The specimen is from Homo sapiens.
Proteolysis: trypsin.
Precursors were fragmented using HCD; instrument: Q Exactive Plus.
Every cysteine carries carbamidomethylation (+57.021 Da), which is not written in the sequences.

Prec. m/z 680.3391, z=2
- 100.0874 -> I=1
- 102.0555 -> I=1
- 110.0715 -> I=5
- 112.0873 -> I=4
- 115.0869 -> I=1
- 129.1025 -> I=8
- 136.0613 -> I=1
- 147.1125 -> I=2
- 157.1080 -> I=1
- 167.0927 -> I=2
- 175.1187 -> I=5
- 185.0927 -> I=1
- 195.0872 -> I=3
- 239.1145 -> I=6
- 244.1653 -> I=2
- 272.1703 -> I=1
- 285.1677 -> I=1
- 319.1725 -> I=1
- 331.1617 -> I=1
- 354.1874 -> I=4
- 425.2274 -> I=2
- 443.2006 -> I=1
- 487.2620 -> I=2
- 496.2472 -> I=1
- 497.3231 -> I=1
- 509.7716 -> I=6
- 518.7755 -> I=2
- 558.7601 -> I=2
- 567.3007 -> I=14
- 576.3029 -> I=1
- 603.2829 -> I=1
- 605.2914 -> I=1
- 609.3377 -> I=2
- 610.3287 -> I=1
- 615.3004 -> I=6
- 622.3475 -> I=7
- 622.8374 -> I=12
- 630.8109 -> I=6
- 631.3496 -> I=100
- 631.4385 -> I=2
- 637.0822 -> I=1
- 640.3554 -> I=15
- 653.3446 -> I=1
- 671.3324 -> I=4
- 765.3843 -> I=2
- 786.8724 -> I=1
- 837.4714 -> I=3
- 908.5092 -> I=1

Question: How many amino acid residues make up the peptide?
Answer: The peptide is 11 residues long.

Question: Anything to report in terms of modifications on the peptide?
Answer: Yes. Mods: phosphorylation on S3.

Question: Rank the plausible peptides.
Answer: RQS[Phospho]AGPWPRPK
Estimated confidence: 0.99

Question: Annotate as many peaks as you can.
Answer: 631.3496 (parent-H3PO4++) | 129.1025 (y_1-H2O) | 509.7716 (b_9-H3PO4++) | 354.1874 (b_3-H3PO4) | 671.3324 (parent-H2O++) | 112.0873 (imm R-NH3) | 837.4714 (y_7) | 425.2274 (b_4-H3PO4) | 147.1125 (y_1) | 244.1653 (y_2) | 558.7601 (b_9++) | 765.3843 (b_7-H3PO4) | 285.1677 (b_2) | 908.5092 (y_8) | 497.3231 (y_4)